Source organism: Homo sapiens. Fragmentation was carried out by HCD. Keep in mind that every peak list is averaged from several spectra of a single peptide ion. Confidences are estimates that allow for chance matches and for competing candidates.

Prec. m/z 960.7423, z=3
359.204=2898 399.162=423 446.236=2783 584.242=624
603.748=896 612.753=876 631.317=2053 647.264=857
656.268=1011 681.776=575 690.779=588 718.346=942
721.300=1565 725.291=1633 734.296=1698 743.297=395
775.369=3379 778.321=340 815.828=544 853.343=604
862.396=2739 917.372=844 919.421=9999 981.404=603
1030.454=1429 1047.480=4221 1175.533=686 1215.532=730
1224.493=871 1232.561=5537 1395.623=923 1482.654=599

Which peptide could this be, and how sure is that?
- SSSHGQHGSGSSQSSSYGQQGSGSGQSPSR, firm

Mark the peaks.
359.204 [y3], 399.162 [b4], 446.236 [y4], 584.242 [b6], 603.748 [b13-H2O^2], 612.753 [b13^2], 631.317 [y6], 647.264 [b14-H2O^2], 656.268 [b14^2], 690.779 [b15-H2O^2], 718.346 [y7], 721.300 [b7], 734.296 [b16-H2O^2], 743.297 [b16^2], 775.369 [y8], 778.321 [b8], 815.828 [b17-H2O^2], 853.343 [b18^2], 862.396 [y9], 917.372 [b19^2], 919.421 [y10], 981.404 [b20^2], 1030.454 [y11-NH3], 1047.480 [y11], 1175.533 [y12], 1215.532 [y13-NH3], 1224.493 [b13], 1232.561 [y13], 1395.623 [y14], 1482.654 [y15]

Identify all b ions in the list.
b4, b6, b7, b8, b13, b14, b16, b18, b19 and b20.

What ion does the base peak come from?
m/z 919.421 represents y10, namely the last 10 residues (GSGSGQSPSR), charge 1+.